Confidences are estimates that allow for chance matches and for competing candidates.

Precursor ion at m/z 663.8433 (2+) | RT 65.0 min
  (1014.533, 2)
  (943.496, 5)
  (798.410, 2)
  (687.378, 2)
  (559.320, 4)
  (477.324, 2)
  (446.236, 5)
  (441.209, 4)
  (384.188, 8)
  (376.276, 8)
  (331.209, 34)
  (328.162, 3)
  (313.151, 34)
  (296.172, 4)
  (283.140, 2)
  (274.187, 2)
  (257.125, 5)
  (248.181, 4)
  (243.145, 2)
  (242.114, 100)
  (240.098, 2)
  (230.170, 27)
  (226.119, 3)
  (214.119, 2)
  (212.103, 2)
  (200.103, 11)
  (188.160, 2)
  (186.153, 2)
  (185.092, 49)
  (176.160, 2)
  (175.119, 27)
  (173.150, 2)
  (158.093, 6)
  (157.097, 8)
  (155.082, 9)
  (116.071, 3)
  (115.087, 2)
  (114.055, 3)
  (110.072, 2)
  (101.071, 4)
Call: [Acetyl]-AAGAAGAQQIDGVR
Match probability: 99%
Precursor mass error: +2.5 ppm
Explained intensity: 80%
Bonds covered: 12 of 13
Protein's organism: Emiliania huxleyi
Order not shown by the fragments: A7-Q8
What each peak is: y1 175.119 | y2 274.187 | y3 331.209 | y4 446.236 | y5 559.320 | y6 687.378 | y9 943.496 | y10 1014.533 | b1 114.055 | b2 185.092 | b3 242.114 | b4 313.151 | b5 384.188 | b6 441.209 | y1-NH3 158.093 | y7-NH3 798.410 | a2 157.097 | a3 214.119 | internal AQ 200.103 | internal QQ 257.125 | internal AQQ 328.162 | immonium Q 101.071

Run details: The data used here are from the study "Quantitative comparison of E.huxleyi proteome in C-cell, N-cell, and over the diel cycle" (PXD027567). The sample was obtained from Emiliania huxleyi. The proteins were cleaved with trypsin. Fragmentation was carried out by HCD, with Q Exactive HF as the instrument.